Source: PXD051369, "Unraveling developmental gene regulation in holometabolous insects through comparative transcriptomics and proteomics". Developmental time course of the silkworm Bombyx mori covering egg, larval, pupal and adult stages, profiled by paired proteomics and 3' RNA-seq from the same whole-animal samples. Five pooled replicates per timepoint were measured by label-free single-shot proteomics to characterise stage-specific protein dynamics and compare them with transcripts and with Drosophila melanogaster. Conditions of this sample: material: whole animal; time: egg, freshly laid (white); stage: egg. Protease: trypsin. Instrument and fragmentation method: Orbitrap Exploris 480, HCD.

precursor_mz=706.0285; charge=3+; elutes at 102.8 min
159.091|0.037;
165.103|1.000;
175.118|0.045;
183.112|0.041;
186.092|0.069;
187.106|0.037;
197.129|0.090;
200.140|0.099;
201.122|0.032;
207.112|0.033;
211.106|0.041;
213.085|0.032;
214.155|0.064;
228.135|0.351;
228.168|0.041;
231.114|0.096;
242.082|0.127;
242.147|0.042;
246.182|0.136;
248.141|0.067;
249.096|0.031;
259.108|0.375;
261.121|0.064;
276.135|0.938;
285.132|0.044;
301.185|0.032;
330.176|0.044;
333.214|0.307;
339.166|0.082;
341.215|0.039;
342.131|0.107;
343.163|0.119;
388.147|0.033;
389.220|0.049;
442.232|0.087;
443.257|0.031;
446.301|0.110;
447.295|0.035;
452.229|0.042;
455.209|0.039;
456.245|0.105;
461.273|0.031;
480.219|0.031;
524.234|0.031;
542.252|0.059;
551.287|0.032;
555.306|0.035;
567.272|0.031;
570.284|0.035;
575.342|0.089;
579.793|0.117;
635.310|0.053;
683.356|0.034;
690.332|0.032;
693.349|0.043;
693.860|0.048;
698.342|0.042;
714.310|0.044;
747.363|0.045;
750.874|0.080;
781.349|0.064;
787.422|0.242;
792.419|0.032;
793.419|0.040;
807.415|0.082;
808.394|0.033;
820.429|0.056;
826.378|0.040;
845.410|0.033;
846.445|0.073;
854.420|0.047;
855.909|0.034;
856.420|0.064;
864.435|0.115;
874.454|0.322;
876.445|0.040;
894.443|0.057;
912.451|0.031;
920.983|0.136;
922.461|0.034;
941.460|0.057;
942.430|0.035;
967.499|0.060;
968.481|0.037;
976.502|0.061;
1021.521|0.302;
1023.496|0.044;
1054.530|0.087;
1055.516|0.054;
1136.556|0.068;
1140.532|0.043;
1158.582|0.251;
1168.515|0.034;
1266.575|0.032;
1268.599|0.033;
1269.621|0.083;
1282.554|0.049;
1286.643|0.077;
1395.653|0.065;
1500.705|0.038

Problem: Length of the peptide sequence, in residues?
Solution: 18 residues long.

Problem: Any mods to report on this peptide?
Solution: No reportable modification.

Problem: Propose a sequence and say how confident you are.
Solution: FQINLDVQHFSPDEISVK [99%]

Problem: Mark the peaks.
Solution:
- 183.11: internal-IS-H2O
- 187.11: internal-SV
- 200.14: internal-IN-CO
- 201.12: internal-IS
- 228.14: internal-IN
- 246.18: y2
- 248.14: a2
- 259.11: b2-NH3
- 276.14: b2
- 333.21: y3
- 342.13: internal-PDE
- 343.16: internal-NLD
- 389.22: b3
- 442.23: internal-NLDV
- 446.30: y4
- 456.25: internal-INLD
- 480.22: internal-DVQH
- 575.34: y5
- 579.79: y10^2
- 635.31: y11-NH3^2
- 750.87: y13^2
- 787.42: y7
- 807.42: y14^2
- 864.44: y15^2
- 874.45: y8
- 920.98: y16^2
- 976.50: y17-NH3^2
- 1021.52: y9
- 1158.58: y10
- 1269.62: y11-NH3
- 1286.64: y11

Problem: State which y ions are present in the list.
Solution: y2, y3, y4, y5, y7, y8, y9, y10, y11, y13, y14, y15 and y16.